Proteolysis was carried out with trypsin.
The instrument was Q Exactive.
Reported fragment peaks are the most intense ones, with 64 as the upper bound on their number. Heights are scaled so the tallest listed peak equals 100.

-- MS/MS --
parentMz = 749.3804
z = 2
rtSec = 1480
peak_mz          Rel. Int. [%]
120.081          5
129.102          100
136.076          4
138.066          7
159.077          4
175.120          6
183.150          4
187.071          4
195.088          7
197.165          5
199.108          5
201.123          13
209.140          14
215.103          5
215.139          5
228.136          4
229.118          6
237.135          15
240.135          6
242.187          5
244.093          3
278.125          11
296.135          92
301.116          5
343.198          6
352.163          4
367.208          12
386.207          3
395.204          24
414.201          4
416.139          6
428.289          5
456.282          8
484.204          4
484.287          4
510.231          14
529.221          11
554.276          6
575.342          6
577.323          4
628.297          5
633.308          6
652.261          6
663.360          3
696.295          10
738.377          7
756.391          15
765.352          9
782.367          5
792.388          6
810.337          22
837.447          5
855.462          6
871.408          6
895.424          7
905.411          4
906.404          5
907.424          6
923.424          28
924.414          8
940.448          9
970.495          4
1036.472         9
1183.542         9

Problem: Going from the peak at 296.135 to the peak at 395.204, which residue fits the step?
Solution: A gap of 99.069 fits valine (V), residue mass 99.068.

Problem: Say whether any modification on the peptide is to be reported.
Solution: Nope.

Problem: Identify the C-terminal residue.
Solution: Threonine, T.

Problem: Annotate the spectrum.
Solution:
ion	m/z
y5+	575.342
b2+	159.077
b3+	296.135
b4+	395.204
b5+	510.231
b7+	696.295
b8+	810.337
b9+	923.424
b12++	633.308
y2-H2O+	215.139
b3-H2O+	278.125
b9-H2O+	905.411
b9-NH3+	906.404
a4+	367.208
a9+	895.424
GEN internal	301.116
KVD internal	343.198
HVD internal	352.163
GENL internal	414.201
DGEN internal	416.139
LKVD internal	456.282

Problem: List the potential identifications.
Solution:
  TGHVDGENLKVDLT, probability 0.99

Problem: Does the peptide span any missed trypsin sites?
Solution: Yes: after K10 (1 in all).

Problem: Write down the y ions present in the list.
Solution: y5.